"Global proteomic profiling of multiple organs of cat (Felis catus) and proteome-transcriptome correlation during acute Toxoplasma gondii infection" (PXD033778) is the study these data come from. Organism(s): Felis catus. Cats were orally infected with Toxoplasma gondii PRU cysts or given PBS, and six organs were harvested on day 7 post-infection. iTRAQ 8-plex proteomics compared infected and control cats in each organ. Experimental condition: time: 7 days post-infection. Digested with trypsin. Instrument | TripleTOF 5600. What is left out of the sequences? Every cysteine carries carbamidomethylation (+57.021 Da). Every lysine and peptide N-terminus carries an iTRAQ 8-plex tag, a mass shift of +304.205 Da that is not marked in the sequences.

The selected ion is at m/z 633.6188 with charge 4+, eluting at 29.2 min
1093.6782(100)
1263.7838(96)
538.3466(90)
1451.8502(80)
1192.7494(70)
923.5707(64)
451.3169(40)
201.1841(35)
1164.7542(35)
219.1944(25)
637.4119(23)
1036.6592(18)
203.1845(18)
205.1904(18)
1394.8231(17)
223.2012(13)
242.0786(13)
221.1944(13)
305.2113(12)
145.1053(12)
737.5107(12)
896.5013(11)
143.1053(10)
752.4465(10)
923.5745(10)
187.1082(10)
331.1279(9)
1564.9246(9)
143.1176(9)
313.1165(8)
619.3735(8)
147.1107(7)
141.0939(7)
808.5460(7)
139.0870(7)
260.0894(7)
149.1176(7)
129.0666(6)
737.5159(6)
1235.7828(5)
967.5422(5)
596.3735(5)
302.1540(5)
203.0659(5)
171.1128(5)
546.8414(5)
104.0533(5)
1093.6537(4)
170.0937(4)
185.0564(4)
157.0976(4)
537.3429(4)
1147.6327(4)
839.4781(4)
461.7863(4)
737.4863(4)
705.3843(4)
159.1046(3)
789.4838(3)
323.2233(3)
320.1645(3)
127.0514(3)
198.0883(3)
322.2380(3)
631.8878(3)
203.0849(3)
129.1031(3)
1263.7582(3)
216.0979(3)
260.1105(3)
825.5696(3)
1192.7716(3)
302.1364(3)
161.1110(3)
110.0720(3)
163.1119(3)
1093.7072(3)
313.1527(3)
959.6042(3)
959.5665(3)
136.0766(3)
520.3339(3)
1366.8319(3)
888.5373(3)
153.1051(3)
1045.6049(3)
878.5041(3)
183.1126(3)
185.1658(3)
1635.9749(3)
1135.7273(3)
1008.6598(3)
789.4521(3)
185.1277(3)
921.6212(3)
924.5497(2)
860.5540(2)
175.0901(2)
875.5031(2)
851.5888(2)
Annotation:
y1: 451.3169
y2: 538.3466
y3: 637.4119
y4: 752.4465
y5: 839.4781
y6: 896.5013
y7: 967.5422
b1: 737.5107
b2: 808.5460
b3: 923.5745
b4: 1036.6592
b5: 1093.6782
b6: 1192.7494
b7: 1263.7838
b8: 1394.8231
b9: 1451.8502
b10: 1564.9246
b11: 1635.9749
y2-H2O: 520.3339
a4: 1008.6598
a6: 1164.7542
a7: 1235.7828
a8: 1366.8319
internal-AG: 129.0666
internal-GV-CO: 129.1031
internal-IG-CO: 143.1176
internal-GV: 157.0976
internal-IG: 171.1128
internal-AM-CO: 175.0901
internal-SD-H2O: 185.0564
internal-IA: 185.1277
internal-VS: 187.1082
internal-AGS-H2O: 198.0883
internal-SD: 203.0659
internal-AM: 203.0849
internal-AGS: 216.0979
internal-GSD-H2O: 242.0786
internal-GSD: 260.0894
internal-SDV: 302.1364
internal-VAM: 302.1540
imm(M): 104.0533
intact tag: 305.2113
Likeliest peptide: KADIGVAMGIAGSDVSK
Chance of being right: 0.99
Explained intensity: 66%
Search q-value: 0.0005